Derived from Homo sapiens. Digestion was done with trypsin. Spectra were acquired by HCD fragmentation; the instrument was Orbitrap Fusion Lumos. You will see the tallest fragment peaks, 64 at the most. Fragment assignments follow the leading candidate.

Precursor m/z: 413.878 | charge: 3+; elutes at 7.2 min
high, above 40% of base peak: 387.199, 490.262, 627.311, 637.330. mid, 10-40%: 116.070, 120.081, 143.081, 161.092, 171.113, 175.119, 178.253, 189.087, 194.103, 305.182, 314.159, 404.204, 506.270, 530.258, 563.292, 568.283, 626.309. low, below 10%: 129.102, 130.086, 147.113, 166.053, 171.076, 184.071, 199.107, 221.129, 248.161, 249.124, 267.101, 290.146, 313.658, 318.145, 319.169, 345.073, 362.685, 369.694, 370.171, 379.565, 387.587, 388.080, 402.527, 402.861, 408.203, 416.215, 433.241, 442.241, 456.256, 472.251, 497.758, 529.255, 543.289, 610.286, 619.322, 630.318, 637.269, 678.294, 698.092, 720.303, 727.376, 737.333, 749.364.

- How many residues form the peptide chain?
  11 amino acid residues.

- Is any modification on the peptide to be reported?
  No modification to report.

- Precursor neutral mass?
  The neutral mass is 1238.612 Da, from (m/z − 1.00728) × 3.

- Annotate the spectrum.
  175.119: y1 +R; 290.146: y2 +D; 387.199: y3 +P; 194.103: y3^2+; 543.289: y5 +GV; 630.318: y6 +S; 727.376: y7 +P; 442.241: y8^2+ +R; 506.270: y9^2+ +Q; 563.292: y10^2+ +N; 370.171: y3-NH3; 497.758: y9-NH3^2+; 737.333: b7-NH3; 408.203: parent-NH3^3+

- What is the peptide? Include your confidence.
  * NNQRPSGVPDR - confident

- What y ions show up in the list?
  y1, y2, y3, y5, y6, y7, y8, y9 and y10.

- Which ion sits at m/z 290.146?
  You are looking at y2 at m/z 290.146, which corresponds to the last 2 residues (DR), charge 1+.

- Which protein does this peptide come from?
  Immunoglobulin lambda variable 1-44 (IGLV1-44, P01699), residues 71 to 81; the same sequence is also encoded elsewhere (other genes: 1).

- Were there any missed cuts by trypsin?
  Zero missed sites.